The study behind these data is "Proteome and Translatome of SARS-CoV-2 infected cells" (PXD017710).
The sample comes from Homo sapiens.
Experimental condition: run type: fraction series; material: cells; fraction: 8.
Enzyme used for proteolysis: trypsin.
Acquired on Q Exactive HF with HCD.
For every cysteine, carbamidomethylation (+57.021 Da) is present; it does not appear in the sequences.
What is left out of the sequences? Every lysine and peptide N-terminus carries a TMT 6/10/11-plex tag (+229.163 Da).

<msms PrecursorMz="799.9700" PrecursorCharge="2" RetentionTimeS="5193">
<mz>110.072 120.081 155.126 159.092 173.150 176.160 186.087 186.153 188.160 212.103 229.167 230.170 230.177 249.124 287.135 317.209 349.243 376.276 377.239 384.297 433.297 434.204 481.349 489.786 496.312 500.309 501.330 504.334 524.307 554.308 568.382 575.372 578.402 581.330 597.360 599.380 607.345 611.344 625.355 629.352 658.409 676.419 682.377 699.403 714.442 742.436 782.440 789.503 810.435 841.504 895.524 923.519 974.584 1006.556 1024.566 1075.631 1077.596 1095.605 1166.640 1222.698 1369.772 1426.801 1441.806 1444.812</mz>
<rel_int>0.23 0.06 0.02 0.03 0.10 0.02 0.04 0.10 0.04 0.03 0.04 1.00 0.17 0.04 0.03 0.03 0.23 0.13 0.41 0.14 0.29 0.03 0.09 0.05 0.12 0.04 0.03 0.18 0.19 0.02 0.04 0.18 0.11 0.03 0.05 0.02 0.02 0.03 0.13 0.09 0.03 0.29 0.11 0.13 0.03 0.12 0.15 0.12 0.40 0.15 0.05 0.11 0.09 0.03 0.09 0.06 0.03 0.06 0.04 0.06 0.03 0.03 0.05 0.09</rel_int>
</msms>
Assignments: imm. F (120.081), internal GQ (186.087), intact tag (230.170), internal FT (249.124), internal TGQ (287.135), a1 (349.243), y1 (376.276), b1 (377.239), y2 (433.297), internal FTGQ (434.204), a2 (496.312), y3 (504.334), b2 (524.307), y4 (575.372), a3 (597.360), b3-H2O (607.345), b3 (625.355), y5-H2O (658.409), y5 (676.419), b4 (682.377), a5 (782.440), y6 (789.503), b5 (810.435), a6 (895.524), b6 (923.519), y8 (974.584), b7-H2O (1006.556), b7 (1024.566), y9 (1075.631), b8-H2O (1077.596), b8 (1095.605), b9 (1166.640), y10 (1222.698)
What it could be:
#1 FFTGQITAAGK 99%
Mods: only the fixed ones
Theoretical neutral mass: 1597.9234 Da
Explained intensity: 70%
Bond coverage: 10 of 10
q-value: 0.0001
Protein: NAD(P) transhydrogenase, mitochondrial (NNT, Q13423)
Species: Homo sapiens
Precursor neutral mass: 1597.925 Da
Residues whose order the peaks leave open: none